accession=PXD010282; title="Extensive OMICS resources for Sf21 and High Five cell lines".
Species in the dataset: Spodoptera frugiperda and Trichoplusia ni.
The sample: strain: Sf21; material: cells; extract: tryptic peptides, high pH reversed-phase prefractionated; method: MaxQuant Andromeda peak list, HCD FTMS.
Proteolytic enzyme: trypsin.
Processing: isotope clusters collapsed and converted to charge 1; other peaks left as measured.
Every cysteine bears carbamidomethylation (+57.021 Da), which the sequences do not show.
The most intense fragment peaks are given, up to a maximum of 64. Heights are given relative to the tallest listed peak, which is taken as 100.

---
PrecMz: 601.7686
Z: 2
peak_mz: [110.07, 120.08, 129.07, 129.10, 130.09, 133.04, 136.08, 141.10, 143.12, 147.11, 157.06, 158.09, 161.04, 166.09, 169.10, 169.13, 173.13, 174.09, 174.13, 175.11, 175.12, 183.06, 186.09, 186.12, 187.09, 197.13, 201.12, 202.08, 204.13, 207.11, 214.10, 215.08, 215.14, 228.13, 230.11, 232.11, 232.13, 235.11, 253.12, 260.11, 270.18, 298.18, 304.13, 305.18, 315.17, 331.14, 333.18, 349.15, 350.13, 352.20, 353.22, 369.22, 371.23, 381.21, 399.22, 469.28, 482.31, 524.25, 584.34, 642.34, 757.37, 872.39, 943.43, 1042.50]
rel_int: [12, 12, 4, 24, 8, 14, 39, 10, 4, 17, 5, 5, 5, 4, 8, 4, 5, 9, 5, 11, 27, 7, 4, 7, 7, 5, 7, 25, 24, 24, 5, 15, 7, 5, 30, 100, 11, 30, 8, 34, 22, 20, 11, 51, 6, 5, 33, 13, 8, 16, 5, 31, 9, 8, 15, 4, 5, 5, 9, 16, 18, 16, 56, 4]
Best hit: CVADDCLPPR (0.99)
Mass error: +0.6 ppm | Matched intensity: 36% | Cleavages seen: 8 of 9 | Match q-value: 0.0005 | Residues the ladder does not order: none
Explained peaks:
133.04 a1
158.09 y1-NH3
175.12 y1
232.11 a2
260.11 b2
331.14 b3
352.20 y3-NH3
369.22 y3
482.31 y4
642.34 y5
757.37 y6
872.39 y7
943.43 y8
1042.50 y9